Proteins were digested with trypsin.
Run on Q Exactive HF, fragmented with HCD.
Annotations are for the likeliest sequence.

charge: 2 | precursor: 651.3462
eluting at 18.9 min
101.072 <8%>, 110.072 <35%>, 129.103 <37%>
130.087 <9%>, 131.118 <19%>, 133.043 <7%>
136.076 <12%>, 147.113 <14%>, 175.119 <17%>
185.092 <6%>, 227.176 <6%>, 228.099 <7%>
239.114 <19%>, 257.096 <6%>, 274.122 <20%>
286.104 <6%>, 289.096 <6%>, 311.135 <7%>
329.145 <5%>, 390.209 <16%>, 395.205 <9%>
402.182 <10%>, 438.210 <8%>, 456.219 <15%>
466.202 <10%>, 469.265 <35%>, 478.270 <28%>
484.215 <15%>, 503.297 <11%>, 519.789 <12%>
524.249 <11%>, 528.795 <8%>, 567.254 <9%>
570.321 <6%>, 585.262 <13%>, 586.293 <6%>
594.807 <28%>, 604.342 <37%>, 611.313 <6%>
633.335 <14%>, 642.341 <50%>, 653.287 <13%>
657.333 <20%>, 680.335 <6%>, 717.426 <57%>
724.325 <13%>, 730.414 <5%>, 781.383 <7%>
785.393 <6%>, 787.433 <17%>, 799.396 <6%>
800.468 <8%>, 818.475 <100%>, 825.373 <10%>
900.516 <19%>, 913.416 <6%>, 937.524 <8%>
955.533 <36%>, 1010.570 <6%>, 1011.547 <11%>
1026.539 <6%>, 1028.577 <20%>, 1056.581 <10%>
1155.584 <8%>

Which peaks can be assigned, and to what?
y1 +R 175.12, y4 +SGA 390.21, y5 +I 503.30, y6 +T 604.34, y7 +L 717.43, y8 +T 818.48, y9 +H 955.53, y9++ 478.27, y10 +T 1056.58, y10++ 528.80, b5 484.22, b6 +T 585.26, b8 +LT 799.40, y8-H2O 800.47, y9-H2O 937.52, y9-H2O++ 469.27, y10-H2O++ 519.79, b3-H2O 228.10, b4-H2O 329.15, b5-H2O 466.20, b6-H2O 567.25, b7-H2O 680.34, b8-H2O 781.38, a5 456.22, precursor-H2O++ 642.34, internal-TH 239.11, immonium H 110.07

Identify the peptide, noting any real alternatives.
SGTTHTLTISGAR (prob. 99%)

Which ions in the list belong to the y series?
y1, y4, y5, y6, y7, y8, y9 and y10.

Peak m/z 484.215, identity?
m/z 484.215 is labelled b5, which refers to the first 5 residues (SGTTH), charge 1+.

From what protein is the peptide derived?
Ig-like domain-containing protein (A0A452RJX4, Ursus americanus), residues 76 to 88 (shared; other genes: 1).

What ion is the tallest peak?
m/z 818.475 represents y8, namely the last 8 residues (TLTISGAR), charge 1+.